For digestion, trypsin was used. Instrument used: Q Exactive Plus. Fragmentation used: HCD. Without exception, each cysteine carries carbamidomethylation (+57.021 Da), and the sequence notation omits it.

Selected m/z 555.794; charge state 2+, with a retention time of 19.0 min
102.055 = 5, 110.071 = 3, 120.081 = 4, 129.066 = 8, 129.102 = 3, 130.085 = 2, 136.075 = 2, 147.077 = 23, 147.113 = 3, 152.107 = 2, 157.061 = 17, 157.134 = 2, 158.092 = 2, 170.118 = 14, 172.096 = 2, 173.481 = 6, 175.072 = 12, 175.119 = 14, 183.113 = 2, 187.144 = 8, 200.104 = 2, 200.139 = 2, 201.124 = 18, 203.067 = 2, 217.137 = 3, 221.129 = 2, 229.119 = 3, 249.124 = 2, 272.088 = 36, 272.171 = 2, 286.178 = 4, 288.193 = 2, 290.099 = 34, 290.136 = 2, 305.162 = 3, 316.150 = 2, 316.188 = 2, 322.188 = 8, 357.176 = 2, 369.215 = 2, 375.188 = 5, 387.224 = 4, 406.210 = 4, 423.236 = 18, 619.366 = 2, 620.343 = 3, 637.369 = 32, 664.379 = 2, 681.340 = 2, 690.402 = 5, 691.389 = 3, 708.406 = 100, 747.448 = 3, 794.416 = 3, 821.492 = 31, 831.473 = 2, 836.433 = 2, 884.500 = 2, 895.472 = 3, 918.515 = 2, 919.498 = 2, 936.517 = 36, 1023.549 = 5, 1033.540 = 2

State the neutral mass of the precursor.
1109.573 Da, the result of (m/z minus 1.00728) times 2.

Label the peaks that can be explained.
175.12  y1 +R
322.19  y2 +F
423.24  y3 +T
637.37  y4 +K[hydroxyisobutyryl]
708.41  y5 +A
821.49  y6 +I
936.52  y7 +D
1023.55  y8 +S
175.07  b2 +SS
290.10  b3 +D
158.09  y1-NH3
305.16  y2-NH3
406.21  y3-NH3
620.34  y4-NH3
690.40  y5-H2O
918.52  y7-H2O
919.50  y7-NH3
157.06  b2-H2O
272.09  b3-H2O
147.08  a2
201.12  internal-DI-CO
203.07  internal-SD
221.13  internal-TF-CO
229.12  internal-DI
249.12  internal-TF
286.18  internal-AK[hydroxyisobutyryl]
288.19  internal-K[hydroxyisobutyryl]T-CO
316.15  internal-SDI
316.19  internal-K[hydroxyisobutyryl]T
369.22  internal-AK[hydroxyisobutyryl]T-H2O
387.22  internal-AK[hydroxyisobutyryl]T
120.08  Imm-F

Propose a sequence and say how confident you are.
* SSDIAK[hydroxyisobutyryl]TFR 0.90